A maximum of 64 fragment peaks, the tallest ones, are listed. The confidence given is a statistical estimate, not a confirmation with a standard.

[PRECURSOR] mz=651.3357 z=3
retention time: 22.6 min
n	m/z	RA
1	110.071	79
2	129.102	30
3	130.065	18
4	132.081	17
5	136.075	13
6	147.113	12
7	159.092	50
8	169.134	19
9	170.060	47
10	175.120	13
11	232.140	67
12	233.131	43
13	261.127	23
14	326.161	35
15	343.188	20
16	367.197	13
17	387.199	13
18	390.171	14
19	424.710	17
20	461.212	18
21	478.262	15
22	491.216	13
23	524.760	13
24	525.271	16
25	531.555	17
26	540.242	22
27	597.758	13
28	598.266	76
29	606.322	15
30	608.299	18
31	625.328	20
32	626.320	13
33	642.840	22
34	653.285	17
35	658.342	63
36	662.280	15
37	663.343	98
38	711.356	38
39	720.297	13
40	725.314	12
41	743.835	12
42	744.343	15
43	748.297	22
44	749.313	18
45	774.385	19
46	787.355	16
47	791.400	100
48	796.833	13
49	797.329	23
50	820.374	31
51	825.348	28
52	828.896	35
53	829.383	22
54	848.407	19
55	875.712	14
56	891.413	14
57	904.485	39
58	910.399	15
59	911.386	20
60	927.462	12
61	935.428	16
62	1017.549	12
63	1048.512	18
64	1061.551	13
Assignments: {"175.12": "y1", "478.26": "y4", "606.32": "y5", "663.34": "y6", "791.40": "y7", "904.49": "y8", "261.13": "b2", "390.17": "b3", "491.22": "b4", "935.43": "b7", "1048.51": "b8", "524.76": "b8 2+", "387.20": "y7-H2O 2+", "658.34": "y11-H2O 2+", "233.13": "a2", "159.09": "Imm-W"}
Likeliest peptide: M[Oxidation]LETKW[Oxidation]NLLQGQTTTR (moderate, 70%)
Measured neutral mass: 1950.985 Da

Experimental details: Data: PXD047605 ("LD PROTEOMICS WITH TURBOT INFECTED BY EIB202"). Organism: Scophthalmus maximus. The sample: material: liver lipid droplets; time: 48 hours post-injection; treatment: PBS injection (control). The protein sample was treated with trypsin for digestion. MS/MS on Q Exactive HF, fragmentation by HCD.